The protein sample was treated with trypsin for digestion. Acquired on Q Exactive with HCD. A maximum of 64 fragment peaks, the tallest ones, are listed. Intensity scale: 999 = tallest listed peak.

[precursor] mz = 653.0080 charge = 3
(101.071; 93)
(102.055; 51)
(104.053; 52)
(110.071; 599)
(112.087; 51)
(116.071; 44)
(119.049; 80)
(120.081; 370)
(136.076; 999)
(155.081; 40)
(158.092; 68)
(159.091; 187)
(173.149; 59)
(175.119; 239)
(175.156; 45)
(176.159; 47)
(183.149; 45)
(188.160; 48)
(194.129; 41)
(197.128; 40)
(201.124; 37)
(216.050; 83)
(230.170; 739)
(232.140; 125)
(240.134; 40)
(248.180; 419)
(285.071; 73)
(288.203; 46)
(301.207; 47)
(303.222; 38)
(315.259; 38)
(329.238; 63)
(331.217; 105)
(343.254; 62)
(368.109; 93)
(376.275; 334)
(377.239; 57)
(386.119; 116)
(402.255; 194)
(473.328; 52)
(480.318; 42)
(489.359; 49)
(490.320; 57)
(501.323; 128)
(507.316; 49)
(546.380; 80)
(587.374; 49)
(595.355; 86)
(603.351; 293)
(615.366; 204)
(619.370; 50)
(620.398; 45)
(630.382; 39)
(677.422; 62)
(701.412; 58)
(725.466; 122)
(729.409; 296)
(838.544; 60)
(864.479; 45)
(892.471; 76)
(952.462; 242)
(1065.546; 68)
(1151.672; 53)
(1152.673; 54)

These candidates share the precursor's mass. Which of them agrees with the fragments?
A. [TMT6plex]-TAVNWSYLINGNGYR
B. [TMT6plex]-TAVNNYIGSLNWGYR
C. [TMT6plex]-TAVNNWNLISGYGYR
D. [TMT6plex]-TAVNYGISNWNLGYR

Candidate B.

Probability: 0.99
Assignments:
ion	m/z
immonium R-NH3	112.087
immonium Y	136.076
y1-NH3	158.092
immonium W	159.091
y1	175.119
intact tag	230.170
a1	303.222
b1	331.217
b2	402.255
a3	473.328
b3	501.323
a4	587.374
b4	615.366
a5	701.412
b5	729.409
a6	864.479
b6	892.471
y8	952.462
y9	1065.546